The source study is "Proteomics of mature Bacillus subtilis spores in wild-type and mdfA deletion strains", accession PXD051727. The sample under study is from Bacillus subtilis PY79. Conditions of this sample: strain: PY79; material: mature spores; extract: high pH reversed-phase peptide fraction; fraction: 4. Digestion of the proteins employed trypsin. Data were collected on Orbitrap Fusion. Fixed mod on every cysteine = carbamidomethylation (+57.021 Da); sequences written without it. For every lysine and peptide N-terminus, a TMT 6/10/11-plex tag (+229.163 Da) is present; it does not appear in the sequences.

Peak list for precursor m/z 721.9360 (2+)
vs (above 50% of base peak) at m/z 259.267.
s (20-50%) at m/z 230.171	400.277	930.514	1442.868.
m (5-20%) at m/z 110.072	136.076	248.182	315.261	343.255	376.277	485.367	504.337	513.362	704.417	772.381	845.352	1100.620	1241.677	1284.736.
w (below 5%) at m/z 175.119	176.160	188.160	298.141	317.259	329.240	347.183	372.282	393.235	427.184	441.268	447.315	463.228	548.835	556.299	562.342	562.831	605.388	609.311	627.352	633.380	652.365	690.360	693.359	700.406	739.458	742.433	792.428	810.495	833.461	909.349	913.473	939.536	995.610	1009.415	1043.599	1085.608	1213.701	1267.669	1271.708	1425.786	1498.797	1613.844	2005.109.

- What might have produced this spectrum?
  LGIPEAEQK 99%

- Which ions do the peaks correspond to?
  m/z 230.171: tag ion
m/z 930.514: y6
m/z 400.277: b2
m/z 1442.868: prec
m/z 485.367: a3
m/z 513.362: b3
m/z 376.277: y1
m/z 343.255: b1
m/z 704.417: y4
m/z 1100.620: y8
m/z 315.261: a1
m/z 504.337: y2
m/z 739.458: b5
m/z 633.380: y3
m/z 939.536: b7
m/z 833.461: y5
m/z 372.282: a2
m/z 810.495: b6
m/z 427.184: int(PEAE)
m/z 298.141: int(PEA)
m/z 1043.599: y7